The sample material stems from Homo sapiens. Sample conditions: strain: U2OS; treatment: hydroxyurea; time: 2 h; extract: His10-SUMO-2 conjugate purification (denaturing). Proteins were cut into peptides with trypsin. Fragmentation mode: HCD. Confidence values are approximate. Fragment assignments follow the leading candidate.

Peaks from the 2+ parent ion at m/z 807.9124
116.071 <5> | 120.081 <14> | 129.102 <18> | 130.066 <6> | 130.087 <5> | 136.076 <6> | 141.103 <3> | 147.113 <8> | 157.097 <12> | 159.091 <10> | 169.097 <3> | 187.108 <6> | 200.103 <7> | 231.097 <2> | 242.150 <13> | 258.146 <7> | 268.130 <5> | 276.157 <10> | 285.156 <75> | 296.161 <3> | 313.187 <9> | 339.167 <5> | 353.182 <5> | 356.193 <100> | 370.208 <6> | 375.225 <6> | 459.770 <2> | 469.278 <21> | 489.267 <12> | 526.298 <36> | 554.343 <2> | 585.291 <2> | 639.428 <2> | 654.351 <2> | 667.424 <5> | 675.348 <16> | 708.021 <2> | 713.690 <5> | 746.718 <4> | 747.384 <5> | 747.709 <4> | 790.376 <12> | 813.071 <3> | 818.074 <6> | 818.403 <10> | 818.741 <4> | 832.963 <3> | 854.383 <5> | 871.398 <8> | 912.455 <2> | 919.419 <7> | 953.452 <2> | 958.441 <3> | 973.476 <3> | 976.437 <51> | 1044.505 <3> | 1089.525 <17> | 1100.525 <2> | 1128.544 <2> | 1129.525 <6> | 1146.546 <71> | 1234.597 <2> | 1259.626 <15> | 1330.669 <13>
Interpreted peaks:
y1 +K	147.113
y2 +E	276.157
y3 +V	375.225
y4 +N	489.267
y5 +W	675.348
y6 +D	790.376
y7 +E	919.419
y8 +G	976.437
y9 +L	1089.525
y10 +G	1146.546
y11 +L	1259.626
y12 +A	1330.669
b1 +(+43.01)-I	157.097
b2 +Q	285.156
b3 +A	356.193
b4 +L	469.278
b5 +G	526.298
y1-17	130.087
y2-18	258.146
y10-18	1128.544
y10-17	1129.525
b2-17	268.130
b3-17	339.167
a1	129.102
int. QA	200.103
int. ALG	242.150
int. QAL	313.187
int. QALG	370.208
imm W	159.091
Peptide call: (+43.01)-IQALGLGEDWNVEK (very high)
Precursor mass error: +3.3 ppm; Intensity explained: 80%; Backbone bonds with an ion: 13 of 13; Protein match: Procollagen-lysine,2-oxoglutarate 5-dioxygenase 1 (PLOD1, Q02809); Position in protein: 55-68; Protein's organism: Homo sapiens